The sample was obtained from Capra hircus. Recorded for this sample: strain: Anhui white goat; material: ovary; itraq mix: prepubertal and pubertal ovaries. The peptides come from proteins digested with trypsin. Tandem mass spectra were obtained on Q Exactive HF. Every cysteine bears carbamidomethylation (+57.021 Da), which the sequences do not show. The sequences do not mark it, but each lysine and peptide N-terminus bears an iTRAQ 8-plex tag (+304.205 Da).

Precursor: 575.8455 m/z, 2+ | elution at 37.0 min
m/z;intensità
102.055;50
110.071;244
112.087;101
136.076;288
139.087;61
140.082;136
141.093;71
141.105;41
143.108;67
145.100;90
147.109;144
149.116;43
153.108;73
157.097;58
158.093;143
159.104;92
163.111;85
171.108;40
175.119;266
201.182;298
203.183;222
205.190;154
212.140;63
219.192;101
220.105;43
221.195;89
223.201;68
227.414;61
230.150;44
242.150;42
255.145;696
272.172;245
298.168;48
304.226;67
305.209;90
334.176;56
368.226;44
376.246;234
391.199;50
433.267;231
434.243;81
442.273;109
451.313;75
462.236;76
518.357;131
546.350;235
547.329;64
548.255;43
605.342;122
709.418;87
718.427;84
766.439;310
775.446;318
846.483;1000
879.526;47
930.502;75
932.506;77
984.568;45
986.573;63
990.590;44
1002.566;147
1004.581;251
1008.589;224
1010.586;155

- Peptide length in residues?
  A total of 8 residues.

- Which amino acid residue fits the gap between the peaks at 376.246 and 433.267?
  Gap 57.021: glycine (G), residue mass 57.021.

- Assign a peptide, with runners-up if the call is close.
  AGLYGLPR - almost certain

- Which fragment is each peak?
  immonium R-NH3 112.087, immonium Y 136.076, y1-NH3 158.093, y1 175.119, y2-NH3 255.145, y2 272.172, internal-GLY 334.176, y3-NH3 368.226, b1 376.246, internal-GLYG 391.199, b2 433.267, y4 442.273, a3 518.357, b3 546.350, y5 605.342, b4 709.418, y6 718.427, b5 766.439, y7 775.446, b6 879.526

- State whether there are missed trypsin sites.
  No, none.

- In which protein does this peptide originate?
  Fatty acid synthase (A0A8C2RSK8), residues 319 to 326 (not unique: other genes encoding it, 3).